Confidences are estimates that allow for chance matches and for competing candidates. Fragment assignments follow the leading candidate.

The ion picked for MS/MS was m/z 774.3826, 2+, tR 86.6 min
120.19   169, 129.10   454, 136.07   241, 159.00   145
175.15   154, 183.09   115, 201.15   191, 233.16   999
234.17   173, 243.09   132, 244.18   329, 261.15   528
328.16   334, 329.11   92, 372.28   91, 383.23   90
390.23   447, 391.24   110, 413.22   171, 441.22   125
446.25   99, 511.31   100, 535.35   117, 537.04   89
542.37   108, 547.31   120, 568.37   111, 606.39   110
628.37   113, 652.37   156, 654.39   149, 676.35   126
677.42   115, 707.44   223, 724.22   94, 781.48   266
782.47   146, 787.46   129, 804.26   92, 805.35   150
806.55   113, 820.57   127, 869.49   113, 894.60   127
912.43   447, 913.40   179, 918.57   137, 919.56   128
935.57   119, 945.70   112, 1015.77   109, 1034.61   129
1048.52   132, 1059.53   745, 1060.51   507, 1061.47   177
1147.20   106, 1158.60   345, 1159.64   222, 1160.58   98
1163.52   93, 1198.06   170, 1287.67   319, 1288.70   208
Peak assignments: 175.15 -> y1 +R; 652.37 -> y5; 781.48 -> y6 +E; 912.43 -> y7 +M; 1059.53 -> y8 +F; 1158.60 -> y9 +V; 1287.67 -> y10 +E; 261.15 -> b2 +FL; 390.23 -> b3 +E; 243.09 -> b2-H2O; 372.28 -> b3-H2O; 233.16 -> a2; 782.47 -> y6 isotope; 913.40 -> y7 isotope; 1060.51 -> y8 isotope; 1159.64 -> y9 isotope; 1288.70 -> y10 isotope
Candidate: FLEVFMETQTFR - firm
Modifications: none; Chemical formula: C72H106N16O20S; Calculated monoisotopic mass: 1546.7490 Da

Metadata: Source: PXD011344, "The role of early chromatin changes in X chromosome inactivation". Sample organism: Mus musculus. Digestion: trypsin. These are HCD spectra acquired on Orbitrap Fusion. Expect fragment mass errors of up to 0.5 m/z.